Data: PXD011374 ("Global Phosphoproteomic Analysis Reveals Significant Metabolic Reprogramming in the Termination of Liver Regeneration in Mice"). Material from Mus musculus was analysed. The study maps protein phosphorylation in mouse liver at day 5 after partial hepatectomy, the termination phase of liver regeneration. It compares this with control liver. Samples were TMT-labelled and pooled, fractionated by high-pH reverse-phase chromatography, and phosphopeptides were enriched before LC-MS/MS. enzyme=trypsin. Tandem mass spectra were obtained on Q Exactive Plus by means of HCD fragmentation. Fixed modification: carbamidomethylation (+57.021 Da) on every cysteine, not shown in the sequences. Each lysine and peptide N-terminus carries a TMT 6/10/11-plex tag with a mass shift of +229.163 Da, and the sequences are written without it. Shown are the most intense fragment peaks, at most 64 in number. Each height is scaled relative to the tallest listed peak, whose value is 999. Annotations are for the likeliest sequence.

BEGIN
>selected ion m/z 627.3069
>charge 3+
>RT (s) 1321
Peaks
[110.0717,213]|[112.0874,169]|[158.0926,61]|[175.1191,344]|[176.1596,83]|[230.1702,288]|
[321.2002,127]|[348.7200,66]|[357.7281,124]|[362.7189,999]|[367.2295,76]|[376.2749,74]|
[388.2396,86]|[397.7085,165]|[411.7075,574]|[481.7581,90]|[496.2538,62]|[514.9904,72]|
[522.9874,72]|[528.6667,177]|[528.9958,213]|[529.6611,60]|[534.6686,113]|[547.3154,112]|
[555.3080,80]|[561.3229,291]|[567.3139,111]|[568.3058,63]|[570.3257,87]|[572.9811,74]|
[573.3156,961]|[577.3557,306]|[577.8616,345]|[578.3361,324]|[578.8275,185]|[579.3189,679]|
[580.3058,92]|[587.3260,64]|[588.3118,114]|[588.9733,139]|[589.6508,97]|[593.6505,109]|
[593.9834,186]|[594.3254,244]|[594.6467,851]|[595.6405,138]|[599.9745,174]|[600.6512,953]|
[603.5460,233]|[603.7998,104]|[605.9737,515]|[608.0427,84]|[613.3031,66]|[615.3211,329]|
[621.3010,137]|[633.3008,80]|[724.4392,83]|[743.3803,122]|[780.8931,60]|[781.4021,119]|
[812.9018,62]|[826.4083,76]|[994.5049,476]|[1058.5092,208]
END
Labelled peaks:
y1: 175.1191
y7: 615.3211
y8: 743.3803
y11: 1058.5092
b2: 388.2396
b4++: 321.2002
b5++: 411.7075
b9++: 633.3008
y1-NH3: 158.0926
y11-CH4SO: 994.5049
b5-H3PO4++: 362.7189
p-H3PO4+++: 594.6467
p-CH4SO+++: 605.9737
p-H2O+++: 621.3010
immonium R-NH3: 112.0874
whole tag: 230.1702
Peptide candidates:
* SAPRT(+79.97)PAM(+15.99)QPAGSAGR [highly likely, 90%]
Modifications: phosphorylation on T5 and oxidation on M8; Elemental formula: C71[13C]4H128N24[15N]O27PS; Intensity explained: 39%